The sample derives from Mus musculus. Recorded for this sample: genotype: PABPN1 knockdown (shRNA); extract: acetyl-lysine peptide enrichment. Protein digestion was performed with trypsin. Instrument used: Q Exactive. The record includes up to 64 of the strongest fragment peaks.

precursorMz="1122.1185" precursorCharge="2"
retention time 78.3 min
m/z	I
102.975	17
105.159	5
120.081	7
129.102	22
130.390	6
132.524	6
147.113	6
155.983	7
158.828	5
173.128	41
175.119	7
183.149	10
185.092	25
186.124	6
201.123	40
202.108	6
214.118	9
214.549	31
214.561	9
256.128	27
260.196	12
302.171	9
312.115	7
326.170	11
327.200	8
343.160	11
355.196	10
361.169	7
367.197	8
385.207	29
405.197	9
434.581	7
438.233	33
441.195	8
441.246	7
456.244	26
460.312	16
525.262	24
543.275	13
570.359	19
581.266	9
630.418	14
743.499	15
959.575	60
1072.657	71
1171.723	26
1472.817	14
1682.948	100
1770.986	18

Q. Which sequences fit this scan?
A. TVTTASPLDDAVLSELK(ac)TVLK
Posterior probability: 99%
Other possibilities: n/a

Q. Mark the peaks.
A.
y1-H2O 129.102
y1 147.113
a2 173.128
internal SP 185.092
b2 201.123
internal ASP 256.128
y2 260.196
b3 302.171
internal PLD 326.170
internal TTAS 361.169
b4-H2O 385.207
internal PLDD 441.195
b5-H2O 456.244
y4 460.312
b6-H2O 543.275
y5 630.418
y6 743.499
y8 959.575
y9 1072.657
y10 1171.723
y13 1472.817
y15 1682.948